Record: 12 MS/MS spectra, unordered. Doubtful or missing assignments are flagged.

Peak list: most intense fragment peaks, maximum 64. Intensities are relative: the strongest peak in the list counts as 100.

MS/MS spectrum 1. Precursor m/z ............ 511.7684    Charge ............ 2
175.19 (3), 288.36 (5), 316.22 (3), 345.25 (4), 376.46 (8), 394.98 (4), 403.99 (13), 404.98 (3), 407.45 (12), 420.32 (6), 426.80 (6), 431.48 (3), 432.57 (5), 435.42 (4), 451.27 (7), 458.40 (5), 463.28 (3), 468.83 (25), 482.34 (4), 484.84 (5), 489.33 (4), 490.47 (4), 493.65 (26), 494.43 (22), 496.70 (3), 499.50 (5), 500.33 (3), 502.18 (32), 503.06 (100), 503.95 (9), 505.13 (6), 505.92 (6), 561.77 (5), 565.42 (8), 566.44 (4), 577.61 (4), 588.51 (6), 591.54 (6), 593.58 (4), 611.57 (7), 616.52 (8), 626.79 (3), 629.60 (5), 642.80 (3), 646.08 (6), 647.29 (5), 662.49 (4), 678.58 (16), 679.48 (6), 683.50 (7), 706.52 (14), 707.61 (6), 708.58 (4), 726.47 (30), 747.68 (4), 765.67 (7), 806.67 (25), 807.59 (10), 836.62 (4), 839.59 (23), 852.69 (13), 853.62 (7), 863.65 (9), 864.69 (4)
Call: SEQLNYLR (confidence 80%); else none of these (confidence 20%)
Fragment annotation: 503.06 precursor-H2O(2+), 806.67 y6, 678.58 y5, 403.99 y6(2+), 807.59 y6 13C, 565.42 y4, 451.27 y3, 679.48 y5 13C, 458.40 b4, 288.36 y2, 345.25 b3, 175.19 y1

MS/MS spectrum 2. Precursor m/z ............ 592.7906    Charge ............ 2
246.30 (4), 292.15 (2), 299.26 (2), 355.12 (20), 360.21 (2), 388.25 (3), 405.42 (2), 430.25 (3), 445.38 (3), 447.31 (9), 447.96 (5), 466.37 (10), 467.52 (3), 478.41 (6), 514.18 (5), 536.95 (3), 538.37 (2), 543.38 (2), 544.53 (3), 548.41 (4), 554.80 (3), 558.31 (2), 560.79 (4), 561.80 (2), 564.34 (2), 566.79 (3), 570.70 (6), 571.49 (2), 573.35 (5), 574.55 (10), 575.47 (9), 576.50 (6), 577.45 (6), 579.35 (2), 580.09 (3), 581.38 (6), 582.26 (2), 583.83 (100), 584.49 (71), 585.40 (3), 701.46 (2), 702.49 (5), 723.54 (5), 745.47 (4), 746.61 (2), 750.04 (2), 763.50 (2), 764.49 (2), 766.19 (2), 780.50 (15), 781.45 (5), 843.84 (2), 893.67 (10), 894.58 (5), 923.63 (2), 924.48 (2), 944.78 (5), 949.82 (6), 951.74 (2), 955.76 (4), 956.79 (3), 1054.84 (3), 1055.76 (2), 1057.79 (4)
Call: QYLGQEGYAR (confidence 40%); else none of these (confidence 60%)
Fragment annotation: 583.83 precursor-H2O(2+), 780.50 y7, 466.37 y4, 893.67 y8, 447.31 y8(2+), 781.45 y7 13C, 723.54 y6, 894.58 y8 13C, 702.49 b6-NH3, 573.35 b5-NH3, 246.30 y2, 445.38 b4-NH3, 388.25 b3-NH3, 467.52 y4 13C, 763.50 y7-NH3, 405.42 b3, 701.46 b6-H2O

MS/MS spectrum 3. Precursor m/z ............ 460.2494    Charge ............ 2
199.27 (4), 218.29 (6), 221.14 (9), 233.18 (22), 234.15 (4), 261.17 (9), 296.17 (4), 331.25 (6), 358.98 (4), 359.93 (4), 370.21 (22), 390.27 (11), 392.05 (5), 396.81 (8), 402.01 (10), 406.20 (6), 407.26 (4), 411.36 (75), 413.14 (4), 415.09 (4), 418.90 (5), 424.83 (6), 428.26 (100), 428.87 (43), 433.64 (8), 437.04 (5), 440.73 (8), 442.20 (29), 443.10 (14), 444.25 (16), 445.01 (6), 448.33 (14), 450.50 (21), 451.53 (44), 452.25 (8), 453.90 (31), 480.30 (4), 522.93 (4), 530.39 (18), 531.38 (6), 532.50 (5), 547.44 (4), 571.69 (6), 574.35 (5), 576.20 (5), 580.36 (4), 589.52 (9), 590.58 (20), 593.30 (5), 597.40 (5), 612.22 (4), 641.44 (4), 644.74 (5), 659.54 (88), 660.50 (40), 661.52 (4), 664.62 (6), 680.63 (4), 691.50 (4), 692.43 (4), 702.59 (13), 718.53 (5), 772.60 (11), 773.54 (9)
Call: M(ox)IEQALAK (confidence 90%)
Error: -0.2 ppm
Intensity explained: 33%
Cleavages seen: 5 of 7
Fragment annotation: 659.54 y6, 451.53 precursor-H2O(2+), 660.50 y6 13C, 233.18 a2, 530.39 y5, 702.59 b6, 390.27 b3, 772.60 y7, 589.52 b5, 261.17 b2, 218.29 y2, 331.25 y3, 531.38 y5 13C, 641.44 y6-H2O

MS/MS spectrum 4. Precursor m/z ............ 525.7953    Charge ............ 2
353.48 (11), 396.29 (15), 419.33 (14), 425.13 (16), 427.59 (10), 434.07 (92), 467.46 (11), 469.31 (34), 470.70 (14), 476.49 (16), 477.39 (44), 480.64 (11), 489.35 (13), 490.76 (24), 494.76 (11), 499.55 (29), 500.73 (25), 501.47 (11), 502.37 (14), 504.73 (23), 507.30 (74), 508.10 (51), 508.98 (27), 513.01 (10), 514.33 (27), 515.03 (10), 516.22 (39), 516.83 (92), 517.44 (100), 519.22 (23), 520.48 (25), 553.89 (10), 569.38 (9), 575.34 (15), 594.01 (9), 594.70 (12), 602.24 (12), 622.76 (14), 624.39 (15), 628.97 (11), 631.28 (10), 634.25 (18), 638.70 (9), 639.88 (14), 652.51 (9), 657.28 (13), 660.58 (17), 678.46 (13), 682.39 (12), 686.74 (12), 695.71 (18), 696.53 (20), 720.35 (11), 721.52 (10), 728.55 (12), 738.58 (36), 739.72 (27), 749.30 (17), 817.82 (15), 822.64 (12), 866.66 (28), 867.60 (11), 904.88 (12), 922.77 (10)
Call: LAKDEFLSK (confidence 60%); else none of these (confidence 40%)
Fragment annotation: 434.07 y7(2+), 516.83 precursor-H2O(2+), 738.58 y6, 469.31 y8(2+), 866.66 y7, 867.60 y7 13C

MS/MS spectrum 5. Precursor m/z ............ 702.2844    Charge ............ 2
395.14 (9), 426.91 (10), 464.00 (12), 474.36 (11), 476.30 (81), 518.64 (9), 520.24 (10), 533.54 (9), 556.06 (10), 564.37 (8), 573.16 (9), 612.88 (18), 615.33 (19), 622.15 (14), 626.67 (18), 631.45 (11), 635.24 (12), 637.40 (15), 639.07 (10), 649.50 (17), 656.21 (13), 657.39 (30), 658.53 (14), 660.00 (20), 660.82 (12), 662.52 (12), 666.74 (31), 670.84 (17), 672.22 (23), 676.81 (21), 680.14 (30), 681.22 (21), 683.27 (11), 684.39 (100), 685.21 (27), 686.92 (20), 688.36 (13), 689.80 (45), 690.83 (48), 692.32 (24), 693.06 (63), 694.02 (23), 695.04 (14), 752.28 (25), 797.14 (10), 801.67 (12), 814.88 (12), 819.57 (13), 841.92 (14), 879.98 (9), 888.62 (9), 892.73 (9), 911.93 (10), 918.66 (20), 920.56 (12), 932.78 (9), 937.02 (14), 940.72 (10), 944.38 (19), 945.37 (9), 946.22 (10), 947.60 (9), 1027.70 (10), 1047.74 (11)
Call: none found

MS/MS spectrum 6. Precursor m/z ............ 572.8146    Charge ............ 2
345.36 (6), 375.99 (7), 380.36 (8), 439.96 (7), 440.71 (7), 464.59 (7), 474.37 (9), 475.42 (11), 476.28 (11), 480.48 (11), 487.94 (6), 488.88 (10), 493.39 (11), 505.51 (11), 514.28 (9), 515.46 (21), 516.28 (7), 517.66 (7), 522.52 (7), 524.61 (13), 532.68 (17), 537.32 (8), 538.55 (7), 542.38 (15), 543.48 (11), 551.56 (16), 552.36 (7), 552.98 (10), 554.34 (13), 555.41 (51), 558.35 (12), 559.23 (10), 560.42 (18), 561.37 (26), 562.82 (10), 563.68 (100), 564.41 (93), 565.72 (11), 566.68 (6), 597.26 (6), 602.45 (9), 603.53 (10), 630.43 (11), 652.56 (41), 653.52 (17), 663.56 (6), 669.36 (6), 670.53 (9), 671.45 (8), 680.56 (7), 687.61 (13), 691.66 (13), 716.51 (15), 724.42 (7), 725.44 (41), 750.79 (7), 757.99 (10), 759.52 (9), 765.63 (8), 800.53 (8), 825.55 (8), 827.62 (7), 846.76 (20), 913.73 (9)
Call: (pyro)-QGPNLHGLIGR (confidence 90%)
Error: -0.2 ppm
Intensity explained: 30%
Cleavages seen: 6 of 10
Source protein: Cytochrome c domain-containing protein (SELMODRAFT_171122, D8RFW8)
Protein positions: 37-47
Fragment annotation: 563.68 precursor-H2O(2+), 652.56 y6, 515.46 y5, 653.52 y6 13C, 630.43 b6, 493.39 b5, 475.42 b5-H2O, 488.88 y9(2+), 602.45 a6, 913.73 b9, 380.36 b4, 800.53 b8, 765.63 y7, 516.28 y5 13C, 669.36 b7-H2O, 345.36 y3

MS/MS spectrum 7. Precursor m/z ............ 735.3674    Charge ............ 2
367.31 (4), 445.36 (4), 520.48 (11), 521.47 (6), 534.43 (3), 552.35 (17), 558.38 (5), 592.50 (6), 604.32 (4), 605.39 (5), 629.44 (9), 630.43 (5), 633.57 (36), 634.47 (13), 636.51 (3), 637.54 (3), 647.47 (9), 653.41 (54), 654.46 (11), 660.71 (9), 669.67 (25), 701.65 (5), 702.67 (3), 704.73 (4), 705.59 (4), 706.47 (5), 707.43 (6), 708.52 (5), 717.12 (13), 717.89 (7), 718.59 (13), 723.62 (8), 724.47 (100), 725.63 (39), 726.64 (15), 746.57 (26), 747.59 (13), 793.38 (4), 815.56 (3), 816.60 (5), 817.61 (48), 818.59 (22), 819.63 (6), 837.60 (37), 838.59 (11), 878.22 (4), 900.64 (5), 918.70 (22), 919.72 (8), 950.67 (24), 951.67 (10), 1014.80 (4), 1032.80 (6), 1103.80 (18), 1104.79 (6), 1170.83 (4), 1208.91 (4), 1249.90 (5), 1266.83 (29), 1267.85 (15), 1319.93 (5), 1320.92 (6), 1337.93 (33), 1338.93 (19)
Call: none found

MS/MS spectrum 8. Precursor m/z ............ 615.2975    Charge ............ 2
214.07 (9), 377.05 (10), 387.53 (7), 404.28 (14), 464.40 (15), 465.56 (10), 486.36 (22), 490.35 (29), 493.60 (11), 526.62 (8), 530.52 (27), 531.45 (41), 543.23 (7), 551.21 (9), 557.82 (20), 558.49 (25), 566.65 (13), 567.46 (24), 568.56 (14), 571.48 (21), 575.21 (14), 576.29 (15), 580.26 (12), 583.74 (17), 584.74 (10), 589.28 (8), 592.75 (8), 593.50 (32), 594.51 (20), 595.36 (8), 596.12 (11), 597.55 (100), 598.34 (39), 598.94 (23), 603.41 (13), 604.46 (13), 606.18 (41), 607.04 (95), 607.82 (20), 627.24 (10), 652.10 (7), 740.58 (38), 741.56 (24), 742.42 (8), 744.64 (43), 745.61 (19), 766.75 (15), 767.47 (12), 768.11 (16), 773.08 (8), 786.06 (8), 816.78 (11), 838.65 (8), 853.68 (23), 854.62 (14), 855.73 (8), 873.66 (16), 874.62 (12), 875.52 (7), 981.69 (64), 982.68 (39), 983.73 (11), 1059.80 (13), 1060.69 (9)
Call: no confident match

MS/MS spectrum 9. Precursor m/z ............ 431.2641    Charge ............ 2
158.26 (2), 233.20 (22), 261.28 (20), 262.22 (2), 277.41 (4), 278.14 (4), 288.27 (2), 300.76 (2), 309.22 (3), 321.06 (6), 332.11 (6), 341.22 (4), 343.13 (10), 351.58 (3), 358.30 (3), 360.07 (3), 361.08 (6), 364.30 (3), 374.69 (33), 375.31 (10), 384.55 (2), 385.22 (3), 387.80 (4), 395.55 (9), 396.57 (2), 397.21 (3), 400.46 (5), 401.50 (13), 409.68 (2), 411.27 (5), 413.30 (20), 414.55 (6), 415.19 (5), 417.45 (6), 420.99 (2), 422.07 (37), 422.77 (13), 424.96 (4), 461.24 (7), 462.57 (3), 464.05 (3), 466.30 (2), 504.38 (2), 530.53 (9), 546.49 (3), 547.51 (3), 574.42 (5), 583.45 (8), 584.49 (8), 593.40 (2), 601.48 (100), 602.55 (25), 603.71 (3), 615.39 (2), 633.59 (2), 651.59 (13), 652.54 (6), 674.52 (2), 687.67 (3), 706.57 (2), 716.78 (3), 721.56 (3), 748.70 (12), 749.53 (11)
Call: IFAEILR (confidence 90%)
Error: +1.9 ppm
Intensity explained: 57%
Cleavages seen: 5 of 6
Fragment annotation: 601.48 y5, 422.07 precursor-H2O(2+), 374.69 y6(2+), 602.55 y5 13C, 233.20 a2, 261.28 b2, 401.50 y3, 748.70 y6, 530.53 y4, 584.49 y5-NH3, 583.45 y5-H2O, 461.24 b4, 574.42 b5, 288.27 y2

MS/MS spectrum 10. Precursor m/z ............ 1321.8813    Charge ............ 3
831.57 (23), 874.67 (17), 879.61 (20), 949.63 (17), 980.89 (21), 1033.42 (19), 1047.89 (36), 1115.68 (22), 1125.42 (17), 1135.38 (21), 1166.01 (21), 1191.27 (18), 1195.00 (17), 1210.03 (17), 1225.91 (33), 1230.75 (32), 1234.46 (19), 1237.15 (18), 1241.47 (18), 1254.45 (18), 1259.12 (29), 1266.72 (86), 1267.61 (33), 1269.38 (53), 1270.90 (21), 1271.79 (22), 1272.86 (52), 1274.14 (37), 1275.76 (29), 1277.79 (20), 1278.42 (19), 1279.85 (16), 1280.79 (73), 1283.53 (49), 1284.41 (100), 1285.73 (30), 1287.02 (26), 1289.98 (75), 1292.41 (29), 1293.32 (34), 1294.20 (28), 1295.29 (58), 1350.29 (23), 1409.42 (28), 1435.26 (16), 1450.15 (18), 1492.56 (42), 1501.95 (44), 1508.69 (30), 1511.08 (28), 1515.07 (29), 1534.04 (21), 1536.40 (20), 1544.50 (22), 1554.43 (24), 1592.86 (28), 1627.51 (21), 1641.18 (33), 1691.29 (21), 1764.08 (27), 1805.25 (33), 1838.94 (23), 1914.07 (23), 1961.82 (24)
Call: no confident match

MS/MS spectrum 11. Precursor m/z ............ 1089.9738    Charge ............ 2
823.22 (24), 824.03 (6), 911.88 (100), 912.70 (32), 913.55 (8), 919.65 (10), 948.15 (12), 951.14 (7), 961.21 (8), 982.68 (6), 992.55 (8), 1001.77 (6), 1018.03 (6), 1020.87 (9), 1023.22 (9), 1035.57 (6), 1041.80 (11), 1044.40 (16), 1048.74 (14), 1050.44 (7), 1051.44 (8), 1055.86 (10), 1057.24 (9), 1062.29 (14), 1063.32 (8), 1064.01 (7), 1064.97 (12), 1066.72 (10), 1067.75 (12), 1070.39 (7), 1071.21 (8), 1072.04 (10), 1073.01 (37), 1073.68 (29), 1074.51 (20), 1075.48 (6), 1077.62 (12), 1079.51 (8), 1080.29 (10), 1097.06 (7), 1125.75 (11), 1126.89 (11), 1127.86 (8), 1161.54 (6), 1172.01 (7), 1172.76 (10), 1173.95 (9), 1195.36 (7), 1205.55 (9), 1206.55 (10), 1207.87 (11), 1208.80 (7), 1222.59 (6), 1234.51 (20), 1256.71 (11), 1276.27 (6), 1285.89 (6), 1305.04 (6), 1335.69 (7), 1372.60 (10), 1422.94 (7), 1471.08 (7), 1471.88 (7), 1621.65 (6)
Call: no confident match

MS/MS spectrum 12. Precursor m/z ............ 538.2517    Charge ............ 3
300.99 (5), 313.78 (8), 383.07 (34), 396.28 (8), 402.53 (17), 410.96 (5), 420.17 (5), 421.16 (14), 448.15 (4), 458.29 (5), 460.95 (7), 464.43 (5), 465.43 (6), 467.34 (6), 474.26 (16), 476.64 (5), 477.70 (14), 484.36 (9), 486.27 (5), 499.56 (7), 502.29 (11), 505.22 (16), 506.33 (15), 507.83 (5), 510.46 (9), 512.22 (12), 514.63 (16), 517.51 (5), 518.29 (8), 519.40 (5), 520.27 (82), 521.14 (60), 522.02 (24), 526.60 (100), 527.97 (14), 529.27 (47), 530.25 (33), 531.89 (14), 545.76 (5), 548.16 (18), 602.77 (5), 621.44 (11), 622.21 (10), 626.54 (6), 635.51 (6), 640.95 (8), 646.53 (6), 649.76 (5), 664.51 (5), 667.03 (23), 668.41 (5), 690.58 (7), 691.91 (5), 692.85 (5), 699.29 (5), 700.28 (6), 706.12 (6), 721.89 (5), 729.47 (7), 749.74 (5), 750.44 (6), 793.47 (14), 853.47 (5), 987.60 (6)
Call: no reliable match

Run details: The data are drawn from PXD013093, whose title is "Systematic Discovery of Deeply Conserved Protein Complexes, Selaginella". In terms of species, the sample is from Selaginella moellendorffii. Enzyme: trypsin. Spectrometer: Orbitrap Fusion Lumos. MS2 resolution: low (0.5 m/z tolerance).